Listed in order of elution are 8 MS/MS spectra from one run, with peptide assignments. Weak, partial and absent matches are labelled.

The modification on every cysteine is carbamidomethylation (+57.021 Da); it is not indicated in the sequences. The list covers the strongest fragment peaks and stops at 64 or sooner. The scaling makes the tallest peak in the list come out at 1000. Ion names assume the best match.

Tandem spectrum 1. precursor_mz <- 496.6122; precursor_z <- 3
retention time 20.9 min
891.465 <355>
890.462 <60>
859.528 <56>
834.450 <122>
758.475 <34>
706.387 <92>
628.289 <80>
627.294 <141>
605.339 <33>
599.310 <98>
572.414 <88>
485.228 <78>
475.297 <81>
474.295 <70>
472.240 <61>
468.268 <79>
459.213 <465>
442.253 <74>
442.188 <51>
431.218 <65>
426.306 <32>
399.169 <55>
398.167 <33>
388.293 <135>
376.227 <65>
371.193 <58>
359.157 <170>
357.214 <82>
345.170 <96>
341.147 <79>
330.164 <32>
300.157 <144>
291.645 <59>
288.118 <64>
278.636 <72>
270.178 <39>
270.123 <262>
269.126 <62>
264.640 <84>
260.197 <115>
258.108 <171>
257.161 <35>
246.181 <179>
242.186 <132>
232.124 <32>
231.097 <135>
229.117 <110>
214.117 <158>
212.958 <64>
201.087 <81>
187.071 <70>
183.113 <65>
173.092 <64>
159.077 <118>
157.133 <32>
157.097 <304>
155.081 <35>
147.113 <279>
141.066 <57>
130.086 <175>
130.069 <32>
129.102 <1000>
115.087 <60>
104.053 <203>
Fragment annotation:
Imm-M 104.053
y1-H2O 129.102
y1-NH3 130.086
y1 147.113
b3++ 173.092
y2-H2O 242.186
internal GEA 258.108
y2 260.197
b5-NH3++ 270.123
b5++ 278.636
internal TGE 288.118
b3 345.170
internal ATGE 359.157
internal GEAI 371.193
y3 388.293
internal AIKI 426.306
a4 431.218
b4-NH3 442.188
b4 459.213
y5 572.414
a6 599.310
b6 627.294
y7 758.475
y8 859.528
Hits:
* MGRNPATGEAIKIK picked at isotope +2 | 99%
Elemental formula: C63H112N20O19S
Monoisotopic mass: 1484.8133 Da
Intensity explained: 54%
Backbone bonds with an ion: 9 of 13
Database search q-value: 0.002
Measured neutral mass: 1486.815 Da (M+2 peak)

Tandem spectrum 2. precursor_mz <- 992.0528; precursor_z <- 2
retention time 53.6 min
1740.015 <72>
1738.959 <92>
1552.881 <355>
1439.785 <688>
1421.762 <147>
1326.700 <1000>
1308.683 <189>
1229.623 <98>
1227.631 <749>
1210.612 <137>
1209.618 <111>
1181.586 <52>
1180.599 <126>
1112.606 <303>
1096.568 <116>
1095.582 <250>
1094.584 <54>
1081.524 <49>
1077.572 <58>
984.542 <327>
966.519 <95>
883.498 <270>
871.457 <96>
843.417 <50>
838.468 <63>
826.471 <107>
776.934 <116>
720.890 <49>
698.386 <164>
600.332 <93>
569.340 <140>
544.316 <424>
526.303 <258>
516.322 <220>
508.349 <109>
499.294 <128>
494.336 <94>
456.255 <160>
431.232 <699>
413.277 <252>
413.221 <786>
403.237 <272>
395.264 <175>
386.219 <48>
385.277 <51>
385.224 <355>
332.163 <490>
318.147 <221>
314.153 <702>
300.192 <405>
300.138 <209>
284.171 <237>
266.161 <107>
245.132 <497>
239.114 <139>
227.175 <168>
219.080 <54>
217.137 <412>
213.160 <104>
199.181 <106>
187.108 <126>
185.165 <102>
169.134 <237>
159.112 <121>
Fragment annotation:
internal SV-CO 159.112
internal VI-CO 185.165
internal SV 187.108
internal II-CO 199.181
internal VI 213.160
a2 217.137
internal MS 219.080
internal II 227.175
internal TH 239.114
b2 245.132
y2-H2O 266.161
y2 284.171
internal MSV-H2O 300.138
internal SVI 300.192
b3-H2O 314.153
internal MSV 318.147
b3 332.163
a4 403.237
b4-H2O 413.221
internal SVII 413.277
b4 431.232
y4 456.255
a5 516.322
b5-H2O 526.303
b5 544.316
y5 569.340
y6 698.386
y14++ 776.934
y15++ 826.471
y9 984.542
y10-H2O 1094.584
y10-NH3 1095.582
y10 1112.606
y11-H2O 1209.618
y11-NH3 1210.612
y11 1227.631
y12-H2O 1308.683
y12 1326.700
y13-H2O 1421.762
y13 1439.785
y14 1552.881
y16 1738.959
Hits:
* IMSVIIVDQSGK[Methyl]ELATHK | 60%
* IMSVIIVDQSGKE[Methyl]LATHK | 10%
* something else | 30%
The peaks do not settle the modification site.
Measured neutral mass: 1982.091 Da

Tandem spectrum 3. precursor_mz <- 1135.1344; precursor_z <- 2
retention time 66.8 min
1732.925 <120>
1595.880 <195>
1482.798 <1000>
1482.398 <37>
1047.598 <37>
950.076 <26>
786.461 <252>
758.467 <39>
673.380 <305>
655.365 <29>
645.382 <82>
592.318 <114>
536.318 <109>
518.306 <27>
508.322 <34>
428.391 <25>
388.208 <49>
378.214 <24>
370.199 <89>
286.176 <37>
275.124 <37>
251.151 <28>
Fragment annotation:
internal LH 251.151
internal HH 275.124
b3 286.176
internal LHH 388.208
a5 508.322
b5-H2O 518.306
b5 536.318
a6 645.382
b6-H2O 655.365
b6 673.380
a7 758.467
b7 786.461
y14 1482.798
b14 1595.880
y16 1732.925
Hits:
* TALLHHIPYYTTLAGAVAVTR picked at isotope +1 | 90%
Elemental formula: C105H166N28O28
Monoisotopic mass: 2267.2426 Da
Intensity explained: 87%
Backbone bonds with an ion: 5 of 20
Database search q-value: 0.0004
Protein match: Carbamoyl phosphate synthase large chain (carB, A0A1I7NWK3)
Measured neutral mass: 2268.254 Da (M+1 peak)

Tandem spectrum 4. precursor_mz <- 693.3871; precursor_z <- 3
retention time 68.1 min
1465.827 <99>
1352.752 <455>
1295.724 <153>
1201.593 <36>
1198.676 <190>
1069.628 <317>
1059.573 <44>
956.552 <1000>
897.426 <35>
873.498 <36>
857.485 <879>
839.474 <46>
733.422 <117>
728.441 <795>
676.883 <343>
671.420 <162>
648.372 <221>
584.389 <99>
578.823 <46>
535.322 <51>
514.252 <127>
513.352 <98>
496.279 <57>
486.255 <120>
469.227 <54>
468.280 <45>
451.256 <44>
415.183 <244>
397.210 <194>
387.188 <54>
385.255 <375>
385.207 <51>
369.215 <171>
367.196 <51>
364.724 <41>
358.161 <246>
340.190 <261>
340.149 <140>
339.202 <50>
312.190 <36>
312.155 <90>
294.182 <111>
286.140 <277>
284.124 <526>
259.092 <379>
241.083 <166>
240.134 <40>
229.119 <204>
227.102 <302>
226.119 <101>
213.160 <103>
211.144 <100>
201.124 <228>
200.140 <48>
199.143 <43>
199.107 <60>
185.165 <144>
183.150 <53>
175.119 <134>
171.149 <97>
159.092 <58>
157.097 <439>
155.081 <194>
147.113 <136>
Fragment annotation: none made
Hits: no peptide assigned
Measured neutral mass: 2077.139 Da

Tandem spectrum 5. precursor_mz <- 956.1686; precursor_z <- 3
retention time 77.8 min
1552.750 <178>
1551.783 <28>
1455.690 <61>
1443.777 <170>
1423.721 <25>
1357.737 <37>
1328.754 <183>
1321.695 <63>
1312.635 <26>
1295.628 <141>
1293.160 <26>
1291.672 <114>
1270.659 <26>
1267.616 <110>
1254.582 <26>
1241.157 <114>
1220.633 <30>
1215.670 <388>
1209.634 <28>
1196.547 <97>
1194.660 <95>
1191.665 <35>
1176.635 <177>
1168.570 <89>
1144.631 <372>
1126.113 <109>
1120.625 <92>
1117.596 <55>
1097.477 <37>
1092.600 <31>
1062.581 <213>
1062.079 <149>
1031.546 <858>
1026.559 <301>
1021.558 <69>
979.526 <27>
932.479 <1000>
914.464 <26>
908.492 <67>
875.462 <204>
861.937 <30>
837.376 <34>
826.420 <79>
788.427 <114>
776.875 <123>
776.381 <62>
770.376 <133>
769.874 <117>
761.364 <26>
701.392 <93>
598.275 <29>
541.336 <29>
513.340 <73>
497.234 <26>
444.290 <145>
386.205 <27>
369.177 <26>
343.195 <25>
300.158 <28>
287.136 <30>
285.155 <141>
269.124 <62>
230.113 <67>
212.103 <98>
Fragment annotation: none made
Hits: none found
Measured neutral mass: 2865.484 Da

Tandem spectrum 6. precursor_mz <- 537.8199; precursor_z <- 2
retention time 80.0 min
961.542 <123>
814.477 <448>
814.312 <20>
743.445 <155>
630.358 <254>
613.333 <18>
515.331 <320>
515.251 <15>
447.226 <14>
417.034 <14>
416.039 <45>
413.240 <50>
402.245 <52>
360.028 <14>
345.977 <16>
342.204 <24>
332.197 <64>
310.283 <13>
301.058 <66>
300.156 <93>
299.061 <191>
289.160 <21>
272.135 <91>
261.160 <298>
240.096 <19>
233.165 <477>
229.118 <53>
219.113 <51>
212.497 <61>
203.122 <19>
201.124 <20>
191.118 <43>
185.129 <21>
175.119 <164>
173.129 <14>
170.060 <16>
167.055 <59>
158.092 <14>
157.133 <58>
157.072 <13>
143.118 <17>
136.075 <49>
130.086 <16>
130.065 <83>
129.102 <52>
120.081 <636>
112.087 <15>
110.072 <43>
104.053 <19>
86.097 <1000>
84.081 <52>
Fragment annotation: none made
Hits: no reliable match
Measured neutral mass: 1073.625 Da

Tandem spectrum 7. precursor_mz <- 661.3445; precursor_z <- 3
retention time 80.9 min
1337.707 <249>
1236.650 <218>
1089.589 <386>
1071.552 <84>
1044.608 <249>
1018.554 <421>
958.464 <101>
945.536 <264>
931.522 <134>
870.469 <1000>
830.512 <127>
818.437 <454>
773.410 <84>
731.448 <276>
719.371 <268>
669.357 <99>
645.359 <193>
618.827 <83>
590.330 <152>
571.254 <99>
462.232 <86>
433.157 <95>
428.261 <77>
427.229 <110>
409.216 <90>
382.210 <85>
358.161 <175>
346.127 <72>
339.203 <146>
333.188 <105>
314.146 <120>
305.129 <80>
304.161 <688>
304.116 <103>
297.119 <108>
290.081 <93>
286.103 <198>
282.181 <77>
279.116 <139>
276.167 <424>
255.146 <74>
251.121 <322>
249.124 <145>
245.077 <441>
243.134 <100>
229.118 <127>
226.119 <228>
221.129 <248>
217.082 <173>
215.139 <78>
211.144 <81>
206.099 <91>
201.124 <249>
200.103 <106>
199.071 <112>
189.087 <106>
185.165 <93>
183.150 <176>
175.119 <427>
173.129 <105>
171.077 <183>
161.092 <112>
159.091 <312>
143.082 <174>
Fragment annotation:
y1 175.119
b2 200.103
internal PIA 282.181
b3-NH3 297.119
y2 304.161
b3 314.146
internal IPQ 339.203
internal IDE 358.161
b4-H2O 409.216
b4 427.229
internal PIACE 571.254
y5 645.359
y6 773.410
y7 870.469
Hits:
* QANIPIACEIPQLIDER picked at isotope +2 | 99%
Elemental formula: C85H142N24O28S
Monoisotopic mass: 1979.0146 Da
Intensity explained: 28%
Backbone bonds with an ion: 8 of 16
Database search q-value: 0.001
Measured neutral mass: 1981.012 Da (M+2 peak)

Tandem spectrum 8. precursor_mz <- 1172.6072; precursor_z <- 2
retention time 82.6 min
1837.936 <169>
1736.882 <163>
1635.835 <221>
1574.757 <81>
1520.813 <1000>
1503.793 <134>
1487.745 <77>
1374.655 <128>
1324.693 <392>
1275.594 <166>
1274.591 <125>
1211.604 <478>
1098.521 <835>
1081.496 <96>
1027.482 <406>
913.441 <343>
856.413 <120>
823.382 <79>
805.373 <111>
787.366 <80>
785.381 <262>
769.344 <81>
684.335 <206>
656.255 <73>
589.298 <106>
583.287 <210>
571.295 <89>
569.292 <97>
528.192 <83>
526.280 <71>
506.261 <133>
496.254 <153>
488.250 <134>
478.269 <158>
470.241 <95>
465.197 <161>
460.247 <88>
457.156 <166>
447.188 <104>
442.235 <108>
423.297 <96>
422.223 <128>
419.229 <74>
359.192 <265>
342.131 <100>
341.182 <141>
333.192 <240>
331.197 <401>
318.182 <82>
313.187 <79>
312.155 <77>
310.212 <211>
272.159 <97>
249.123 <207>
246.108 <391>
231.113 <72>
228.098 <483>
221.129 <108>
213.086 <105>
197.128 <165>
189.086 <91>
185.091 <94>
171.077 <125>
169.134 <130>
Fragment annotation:
internal PV-CO 169.134
b2-H2O 171.077
internal DP-CO 185.091
b2 189.086
internal PV 197.128
internal DP 213.086
internal FT-CO 221.129
b3-H2O 228.098
internal FT-H2O 231.113
b3 246.108
internal FT 249.123
internal TGL 272.159
internal PVL 310.212
internal DPV 312.155
internal GLF 318.182
a4 331.197
y2 333.192
b4-H2O 341.182
b4 359.192
internal TGLF 419.229
internal FTTD 465.197
a5 478.269
b5-H2O 488.250
y3 496.254
b5 506.261
b6-H2O 589.298
b8-H2O 805.373
b8 823.382
y11 1211.604
y12 1324.693
y14-NH3 1503.793
y14 1520.813
y15 1635.835
y16 1736.882
y17 1837.936
Hits:
* STGLFTTDPVLVANGATTTYWK picked at isotope +1 | 90%
Elemental formula: C107H163N25O34
Monoisotopic mass: 2342.1794 Da
Intensity explained: 61%
Backbone bonds with an ion: 11 of 21
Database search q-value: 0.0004
Protein match: Phosphoglucomutase/phosphomannomutase alpha/beta/alpha domain II (HYPDE_31173, N0B314)
Measured neutral mass: 2343.200 Da (M+1 peak)

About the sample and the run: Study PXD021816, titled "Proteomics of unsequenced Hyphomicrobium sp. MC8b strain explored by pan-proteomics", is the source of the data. Taxon: Hyphomicrobium sp. MC8b. Sample conditions: strain: MC8b; material: cells; medium: mineral minimal medium; time: exponential phase; genome: PRJEB40967. Protease: trypsin. Spectra from Q Exactive HF.